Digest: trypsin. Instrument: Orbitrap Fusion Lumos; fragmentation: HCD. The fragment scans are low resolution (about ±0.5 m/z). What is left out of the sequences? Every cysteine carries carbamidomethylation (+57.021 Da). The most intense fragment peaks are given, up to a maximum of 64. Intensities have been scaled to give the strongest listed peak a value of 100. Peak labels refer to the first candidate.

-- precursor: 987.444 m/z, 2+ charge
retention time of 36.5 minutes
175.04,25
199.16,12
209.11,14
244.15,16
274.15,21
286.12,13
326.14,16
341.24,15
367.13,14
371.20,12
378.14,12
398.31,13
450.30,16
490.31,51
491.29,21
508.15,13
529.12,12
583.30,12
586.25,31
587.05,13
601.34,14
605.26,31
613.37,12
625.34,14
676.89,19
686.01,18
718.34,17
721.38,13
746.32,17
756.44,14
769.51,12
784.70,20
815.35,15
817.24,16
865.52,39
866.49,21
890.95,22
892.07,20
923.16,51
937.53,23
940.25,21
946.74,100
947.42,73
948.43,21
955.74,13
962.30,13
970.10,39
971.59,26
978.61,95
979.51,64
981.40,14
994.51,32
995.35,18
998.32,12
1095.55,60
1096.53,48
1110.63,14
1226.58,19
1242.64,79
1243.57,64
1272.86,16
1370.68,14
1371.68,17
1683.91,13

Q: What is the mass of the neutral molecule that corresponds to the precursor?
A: Taking the proton mass 1.00728 off the m/z and then multiplying by 2 gives 1972.873 Da.

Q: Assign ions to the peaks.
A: y1 +R at 175.04, y2 +V at 274.15, y4 +SE at 490.31, y5 +D at 605.26, y6 +L at 718.34, y7 +F at 865.52, y8 +E at 994.51, y9 +T at 1095.55, y10 +F at 1242.64, y11 +K at 1370.68, y11^2+ at 686.01, y15^2+ at 923.16, b2-18 at 209.11, b5-18 at 586.25, a2 at 199.16, parent-18^2+ at 978.61, y4 isotope at 491.29, y7 isotope at 866.49, y8 isotope at 995.35, y9 isotope at 1096.53, y10 isotope at 1243.57

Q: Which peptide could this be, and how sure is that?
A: EPDM[Oxidation]DKFTEFLDSEVR, confident